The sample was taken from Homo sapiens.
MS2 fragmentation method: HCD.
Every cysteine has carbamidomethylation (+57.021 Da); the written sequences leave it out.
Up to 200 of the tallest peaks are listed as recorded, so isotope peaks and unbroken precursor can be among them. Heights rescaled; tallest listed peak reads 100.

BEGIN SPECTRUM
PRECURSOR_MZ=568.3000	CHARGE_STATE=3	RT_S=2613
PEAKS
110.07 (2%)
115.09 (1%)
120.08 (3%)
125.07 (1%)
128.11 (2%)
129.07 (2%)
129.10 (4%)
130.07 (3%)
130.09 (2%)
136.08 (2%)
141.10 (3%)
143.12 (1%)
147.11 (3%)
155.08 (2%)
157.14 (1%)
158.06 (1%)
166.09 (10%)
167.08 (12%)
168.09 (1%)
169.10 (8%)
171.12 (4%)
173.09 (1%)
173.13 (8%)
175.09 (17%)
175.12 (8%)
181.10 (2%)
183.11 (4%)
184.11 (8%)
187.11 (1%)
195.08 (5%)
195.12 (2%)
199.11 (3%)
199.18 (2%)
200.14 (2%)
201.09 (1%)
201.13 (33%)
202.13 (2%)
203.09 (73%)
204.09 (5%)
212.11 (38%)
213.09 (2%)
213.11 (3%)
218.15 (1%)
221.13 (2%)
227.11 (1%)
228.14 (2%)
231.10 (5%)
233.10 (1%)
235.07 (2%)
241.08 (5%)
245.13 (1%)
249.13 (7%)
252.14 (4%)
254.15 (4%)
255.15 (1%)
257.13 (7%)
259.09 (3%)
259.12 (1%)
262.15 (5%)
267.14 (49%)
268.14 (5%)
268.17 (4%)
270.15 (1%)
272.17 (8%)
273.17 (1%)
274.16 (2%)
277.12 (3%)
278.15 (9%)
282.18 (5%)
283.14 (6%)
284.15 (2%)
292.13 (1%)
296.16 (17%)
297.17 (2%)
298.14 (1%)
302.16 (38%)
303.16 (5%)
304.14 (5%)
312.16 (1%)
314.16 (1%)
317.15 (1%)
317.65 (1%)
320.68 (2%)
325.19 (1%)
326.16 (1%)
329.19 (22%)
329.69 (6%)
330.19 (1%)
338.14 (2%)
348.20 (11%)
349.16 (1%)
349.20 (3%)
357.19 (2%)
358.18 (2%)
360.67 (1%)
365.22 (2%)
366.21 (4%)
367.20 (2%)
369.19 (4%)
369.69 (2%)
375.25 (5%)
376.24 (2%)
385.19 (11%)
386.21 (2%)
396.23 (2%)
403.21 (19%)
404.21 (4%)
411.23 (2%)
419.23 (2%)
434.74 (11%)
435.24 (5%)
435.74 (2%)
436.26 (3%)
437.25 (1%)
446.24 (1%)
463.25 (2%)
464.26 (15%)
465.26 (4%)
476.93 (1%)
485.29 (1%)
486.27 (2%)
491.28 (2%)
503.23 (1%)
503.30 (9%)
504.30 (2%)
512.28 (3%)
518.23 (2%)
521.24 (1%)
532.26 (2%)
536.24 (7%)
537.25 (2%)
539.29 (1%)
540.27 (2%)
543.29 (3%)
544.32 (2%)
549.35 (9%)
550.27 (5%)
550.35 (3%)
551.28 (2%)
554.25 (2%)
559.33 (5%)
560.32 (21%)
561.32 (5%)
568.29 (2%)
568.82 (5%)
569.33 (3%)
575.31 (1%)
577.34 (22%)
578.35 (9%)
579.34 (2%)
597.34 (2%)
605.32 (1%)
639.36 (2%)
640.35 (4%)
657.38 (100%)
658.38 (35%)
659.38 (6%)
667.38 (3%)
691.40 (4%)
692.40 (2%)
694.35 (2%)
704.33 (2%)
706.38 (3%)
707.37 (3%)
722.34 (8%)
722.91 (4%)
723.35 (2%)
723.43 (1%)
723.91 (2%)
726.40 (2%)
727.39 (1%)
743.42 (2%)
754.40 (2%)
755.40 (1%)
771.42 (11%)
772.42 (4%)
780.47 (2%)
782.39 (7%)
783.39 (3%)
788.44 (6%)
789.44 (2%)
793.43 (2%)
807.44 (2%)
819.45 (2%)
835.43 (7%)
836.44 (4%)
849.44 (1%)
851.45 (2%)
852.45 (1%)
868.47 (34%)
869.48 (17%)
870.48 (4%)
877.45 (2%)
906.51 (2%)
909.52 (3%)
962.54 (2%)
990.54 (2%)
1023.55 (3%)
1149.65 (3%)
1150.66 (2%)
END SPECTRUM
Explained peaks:
m/z 175.12: y1
m/z 262.15: y2
m/z 503.30: y4
m/z 560.32: y5
m/z 657.38: y6
m/z 329.19: y6++
m/z 771.42: y7
m/z 868.47: y8
m/z 434.74: y8++
m/z 491.28: y9++
m/z 1149.65: y11
m/z 722.91: y14++
m/z 259.09: b2
m/z 554.25: b5
m/z 722.34: b7
m/z 835.43: b8
m/z 245.13: y2-NH3
m/z 485.29: y4-H2O
m/z 486.27: y4-NH3
m/z 543.29: y5-NH3
m/z 639.36: y6-H2O
m/z 640.35: y6-NH3
m/z 320.68: y6-NH3++
m/z 851.45: y8-NH3
m/z 241.08: b2-H2O
m/z 338.14: b3-H2O
m/z 536.24: b5-H2O
m/z 704.33: b7-H2O
m/z 231.10: a2
m/z 694.35: a7
m/z 807.44: a8
m/z 252.14: internal TPA-H2O
m/z 270.15: internal TPA
m/z 278.15: internal PPT-H2O
m/z 282.18: internal PAL
m/z 283.14: internal PGQ
m/z 296.16: internal PPT
m/z 325.19: internal LPN
m/z 367.20: internal PTPA
m/z 386.21: internal GQLS
m/z 396.23: internal ALPN
m/z 464.26: internal PPTPA
m/z 577.34: internal PPTPAL
m/z 284.15: internal PGQ isotope
m/z 297.17: internal PPT isotope
m/z 329.69: y6++ isotope
m/z 330.19: y6++ 2nd isotope
m/z 435.24: y8++ isotope
m/z 435.74: y8++ 2nd isotope
m/z 465.26: internal PPTPA isotope
m/z 537.25: b5-H2O isotope
m/z 561.32: y5 isotope
m/z 578.35: internal PPTPAL isotope
m/z 658.38: y6 isotope
m/z 659.38: y6 2nd isotope
m/z 723.35: b7 isotope
m/z 772.42: y7 isotope
m/z 852.45: y8-NH3 isotope
m/z 869.48: y8 isotope
m/z 870.48: y8 2nd isotope
m/z 1150.66: y11 isotope
Shortlist:
- EEPPTPALPNPGQLSR: 99%
Chemical formula: C74H119N21O25
Precursor mass error: +5.6 ppm
Neutral mass: 1701.878 Da
Stretches of unproven order: P3-T5, P6-A7, Q13-L14